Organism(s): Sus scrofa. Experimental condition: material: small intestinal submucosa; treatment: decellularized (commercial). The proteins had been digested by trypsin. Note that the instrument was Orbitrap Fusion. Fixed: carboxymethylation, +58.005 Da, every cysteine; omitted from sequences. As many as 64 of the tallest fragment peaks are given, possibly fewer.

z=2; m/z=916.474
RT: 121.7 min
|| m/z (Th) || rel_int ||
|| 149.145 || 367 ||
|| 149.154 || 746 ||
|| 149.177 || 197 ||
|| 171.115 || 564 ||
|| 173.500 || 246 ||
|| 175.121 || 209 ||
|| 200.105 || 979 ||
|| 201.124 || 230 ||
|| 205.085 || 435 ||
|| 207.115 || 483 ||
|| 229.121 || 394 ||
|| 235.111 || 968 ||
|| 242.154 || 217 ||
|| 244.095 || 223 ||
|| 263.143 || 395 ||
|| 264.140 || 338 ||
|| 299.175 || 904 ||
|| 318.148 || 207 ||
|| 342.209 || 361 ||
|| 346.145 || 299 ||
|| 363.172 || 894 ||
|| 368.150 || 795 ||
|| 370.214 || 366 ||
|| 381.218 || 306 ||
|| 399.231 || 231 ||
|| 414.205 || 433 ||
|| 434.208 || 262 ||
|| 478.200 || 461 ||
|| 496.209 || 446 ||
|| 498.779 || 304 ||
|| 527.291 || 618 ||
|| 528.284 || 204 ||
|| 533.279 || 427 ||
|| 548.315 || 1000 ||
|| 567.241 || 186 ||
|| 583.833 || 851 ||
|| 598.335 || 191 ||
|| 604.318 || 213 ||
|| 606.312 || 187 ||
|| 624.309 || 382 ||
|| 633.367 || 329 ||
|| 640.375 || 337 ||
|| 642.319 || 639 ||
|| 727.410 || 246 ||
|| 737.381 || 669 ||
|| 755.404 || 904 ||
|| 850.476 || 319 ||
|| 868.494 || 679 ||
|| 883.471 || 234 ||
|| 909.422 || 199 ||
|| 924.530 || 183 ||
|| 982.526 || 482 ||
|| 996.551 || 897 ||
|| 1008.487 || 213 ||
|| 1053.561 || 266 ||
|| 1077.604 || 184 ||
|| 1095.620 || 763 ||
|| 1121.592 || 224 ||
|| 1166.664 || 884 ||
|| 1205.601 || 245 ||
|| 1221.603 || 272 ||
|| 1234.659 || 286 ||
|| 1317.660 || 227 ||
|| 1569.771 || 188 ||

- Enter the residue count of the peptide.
  Peptide length = 17 residues.

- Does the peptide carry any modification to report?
  None.

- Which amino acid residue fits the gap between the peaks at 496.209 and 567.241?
  With a residue mass of 71.037, alanine (A) matches the gap of 71.032.

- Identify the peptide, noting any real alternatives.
  LDIGQDLIQVAVAQYAD
Conf.: 99%

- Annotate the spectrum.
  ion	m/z
a(2)	201.124
y(2)	205.085
b(2)	229.121
internal-AVA	242.154
internal-IGQ	299.175
b(3)	342.209
internal-AQY	363.172
y(3)	368.150
internal-AVAQ	370.214
b(4)-H2O	381.218
b(4)	399.231
internal-DIGQ	414.205
internal-AQYA	434.208
y(4)-H2O	478.200
y(4)	496.209
b(5)	527.291
y(5)	567.241
b(6)-H2O	624.309
b(6)	642.319
a(7)	727.410
b(7)-H2O	737.381
b(7)	755.404
b(8)-H2O	850.476
b(8)	868.494
b(9)	996.551
b(10)-H2O	1077.604
b(10)	1095.620
b(11)	1166.664